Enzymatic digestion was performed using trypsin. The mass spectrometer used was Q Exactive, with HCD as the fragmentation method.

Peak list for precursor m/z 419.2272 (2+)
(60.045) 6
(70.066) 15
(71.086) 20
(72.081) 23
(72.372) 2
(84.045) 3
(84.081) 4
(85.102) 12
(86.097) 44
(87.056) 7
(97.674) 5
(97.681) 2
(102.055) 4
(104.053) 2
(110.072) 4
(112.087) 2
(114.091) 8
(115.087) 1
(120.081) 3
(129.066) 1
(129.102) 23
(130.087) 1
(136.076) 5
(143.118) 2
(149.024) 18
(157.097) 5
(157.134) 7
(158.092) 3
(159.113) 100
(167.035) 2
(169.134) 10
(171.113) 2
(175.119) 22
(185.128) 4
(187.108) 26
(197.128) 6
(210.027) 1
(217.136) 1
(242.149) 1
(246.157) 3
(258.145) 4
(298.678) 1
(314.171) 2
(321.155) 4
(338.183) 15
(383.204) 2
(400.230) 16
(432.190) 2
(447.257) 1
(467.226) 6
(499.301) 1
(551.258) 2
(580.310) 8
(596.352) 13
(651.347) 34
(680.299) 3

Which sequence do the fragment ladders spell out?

Charge 2+ and m/z 419.2272 put the neutral mass of the precursor at 836.440 Da.

y ions in order from the C-terminus, measured from water plus a proton (19.018):
y1 175.119: +156.101 = R
y2 338.183: +163.064 = Y
y3 467.226: +129.043 = E
y4 580.310: +113.084 = L/I
y5 651.347: +71.037 = A
From the end of the y ladder to the whole peptide (MH+): 186.10 = a mass that would fit S + V

The b ions, taken from the N-terminus, build up from a proton (1.007):
b2 187.108: +186.101 = a mass that would fit S + V
b3 258.145: +71.037 = A

So far the sequence reads {186.101}ALEYR, with masses in place of the unread parts. L stands for leucine or isoleucine, which have the same mass.

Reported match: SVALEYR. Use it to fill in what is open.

SV accounts for the 186.101 gap (calc. 186.100).
Its calculated mass is 836.439 Da, and the precursor gives 836.440.

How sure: 95%
Ion assignments: 159.113 a2 | 86.097 immonium L/I | 651.347 y5 | 187.108 b2 | 72.081 immonium V | 175.119 y1 | 338.183 y2 | 580.310 y4 | 157.134 int AL-CO | 467.226 y3 | 60.045 a1 | 136.076 immonium Y | 258.145 b3 | 321.155 y2-NH3 | 185.128 int AL | 102.055 immonium E | 158.092 y1-NH3 | 84.045 immonium E-H2O | 143.118 int VA-CO | 112.087 immonium R-NH3 | 171.113 int VA | 314.171 int ALE